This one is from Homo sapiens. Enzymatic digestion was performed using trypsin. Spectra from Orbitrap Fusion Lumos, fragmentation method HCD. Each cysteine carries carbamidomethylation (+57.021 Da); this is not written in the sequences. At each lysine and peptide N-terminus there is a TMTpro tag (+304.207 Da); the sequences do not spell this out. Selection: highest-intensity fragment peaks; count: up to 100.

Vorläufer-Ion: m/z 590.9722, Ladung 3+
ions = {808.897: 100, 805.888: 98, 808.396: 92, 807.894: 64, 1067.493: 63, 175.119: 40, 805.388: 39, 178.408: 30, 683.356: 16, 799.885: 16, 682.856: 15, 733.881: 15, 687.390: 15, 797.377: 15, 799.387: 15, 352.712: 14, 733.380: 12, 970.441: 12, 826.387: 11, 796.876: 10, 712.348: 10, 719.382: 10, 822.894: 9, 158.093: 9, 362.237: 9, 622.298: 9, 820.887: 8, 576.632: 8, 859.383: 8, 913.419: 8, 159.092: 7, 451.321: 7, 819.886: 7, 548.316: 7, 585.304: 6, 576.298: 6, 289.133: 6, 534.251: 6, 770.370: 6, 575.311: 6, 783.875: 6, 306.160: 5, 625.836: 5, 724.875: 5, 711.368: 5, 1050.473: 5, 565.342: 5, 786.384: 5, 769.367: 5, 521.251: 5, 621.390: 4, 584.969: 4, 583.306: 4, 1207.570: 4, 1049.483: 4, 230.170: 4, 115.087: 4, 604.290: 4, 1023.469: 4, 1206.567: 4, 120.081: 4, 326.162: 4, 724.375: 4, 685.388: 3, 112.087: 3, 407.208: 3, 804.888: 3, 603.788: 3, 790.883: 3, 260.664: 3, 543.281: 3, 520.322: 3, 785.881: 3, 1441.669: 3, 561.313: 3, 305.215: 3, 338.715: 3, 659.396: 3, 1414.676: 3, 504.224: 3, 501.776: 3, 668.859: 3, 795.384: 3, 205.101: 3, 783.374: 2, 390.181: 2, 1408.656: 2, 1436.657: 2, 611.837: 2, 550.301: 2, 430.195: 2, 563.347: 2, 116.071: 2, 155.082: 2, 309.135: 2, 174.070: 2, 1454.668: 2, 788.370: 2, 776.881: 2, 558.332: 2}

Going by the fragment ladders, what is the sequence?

At charge 3+, a precursor m/z of 590.9722 gives a neutral mass of 1769.895 Da.

y series, read from the C-terminus, starting from water plus a proton (19.018):
y1 175.119: +156.101 = R
y2 306.160: +131.041 = M
y3 407.208: +101.048 = T
y4 521.251: +114.043 = N
y5 622.298: +101.047 = T
y6 769.367: +147.069 = F
y7 826.387: +57.020 = G
y8 913.419: +87.032 = S
y9 970.441: +57.022 = G
y10 1067.493: +97.052 = P
Whole peptide (MH+) minus the last y ion: 703.41 = a gap, left open

The b ions, taken from the N-terminus, build up from a proton (1.007):
b1 362.237: +361.230 = G with the terminal +304.21
b2 548.316: +186.079 = W

From b 548.316, y 1067.493 and the neutral mass: 156.10 = R

The spectrum is assigned to GWRPGSGFTNTMR, calculated mass 1769.896 Da.

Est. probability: 99%
What each peak is: 175.119 -> y1 | 306.160 -> y2 | 407.208 -> y3 | 521.251 -> y4 | 622.298 -> y5 | 769.367 -> y6 | 826.387 -> y7 | 913.419 -> y8 | 970.441 -> y9 | 1067.493 -> y10 | 534.251 -> y10++ | 362.237 -> b1 | 548.316 -> b2 | 352.712 -> b3++ | 501.776 -> b7++ | 575.311 -> b8++ | 625.836 -> b9++ | 682.856 -> b10++ | 733.380 -> b11++ | 158.093 -> y1-NH3 | 289.133 -> y2-NH3 | 390.181 -> y3-NH3 | 504.224 -> y4-NH3 | 604.290 -> y5-H2O | 1049.483 -> y10-H2O | 1050.473 -> y10-NH3 | 1206.567 -> y11-NH3 | 603.788 -> y11-NH3++ | 687.390 -> b3-NH3 | 724.375 -> b11-H2O++ | 520.322 -> a2 | 584.969 -> precursor-H2O+++ | 112.087 -> Imm-R-NH3 | 120.081 -> Imm-F | 159.092 -> Imm-W | 305.215 -> whole tag | 585.304 -> precursor-H2O+++ isotope | 683.356 -> b10++ isotope | 724.875 -> b11-H2O++ isotope | 733.881 -> b11++ isotope | 1207.570 -> y11-NH3 isotope